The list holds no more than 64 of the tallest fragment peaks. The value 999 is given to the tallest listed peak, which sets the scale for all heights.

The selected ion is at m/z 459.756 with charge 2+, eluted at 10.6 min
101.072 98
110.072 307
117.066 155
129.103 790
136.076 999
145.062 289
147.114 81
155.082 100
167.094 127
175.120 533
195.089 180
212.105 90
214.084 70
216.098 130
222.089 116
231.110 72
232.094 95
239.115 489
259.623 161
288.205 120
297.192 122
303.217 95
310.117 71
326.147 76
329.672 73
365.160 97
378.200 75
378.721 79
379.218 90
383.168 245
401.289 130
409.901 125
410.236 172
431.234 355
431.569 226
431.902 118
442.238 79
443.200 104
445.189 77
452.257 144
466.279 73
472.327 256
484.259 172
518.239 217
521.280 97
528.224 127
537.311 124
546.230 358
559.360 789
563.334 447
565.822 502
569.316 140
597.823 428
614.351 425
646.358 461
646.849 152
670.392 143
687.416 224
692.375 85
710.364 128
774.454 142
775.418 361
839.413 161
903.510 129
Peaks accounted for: 559.360 is y5, 175.120 is y1, 145.062 is b2, 472.327 is y4, 687.416 is y6, 117.066 is a2, 670.392 is y6-NH3, 774.454 is y7, 401.289 is y3, 288.205 is y2, 101.072 is imm(Q), 232.094 is b3, 379.218 is y7-NH3++, 378.721 is y7-H2O++, 214.084 is b3-H2O
Possible peptides:
1. SGSQSALLR, probability 0.99
Chemical formula: C37H67N13O14; Monoisotopic mass: 917.4930 Da; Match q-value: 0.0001; From protein: Large ribosomal subunit protein uL4 (rplD, A0A8S0WEH9); Neutral mass: 917.497 Da
Probable co-eluting peptide: THSGYPGGLKEM(ox)PYKR (4+), giving 239.115 is b2, 303.217 is y2, 326.147 is b3, 383.168 is b4, 466.279 is y3, 546.230 is b5, 563.334 is y4, 839.413 is y6

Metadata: The biological source of the sample is Acididesulfobacillus acetoxydans. Sample details: strain: DSM 29876; material: cells; medium: anoxic basal medium with glycerol and yeast extract; time: mid-exponential phase; treatment: sulfate as electron acceptor (20 mM sulfate). Protease for the digest: trypsin. The fragmentation method was HCD, and the measurements were made on Orbitrap Exploris 480.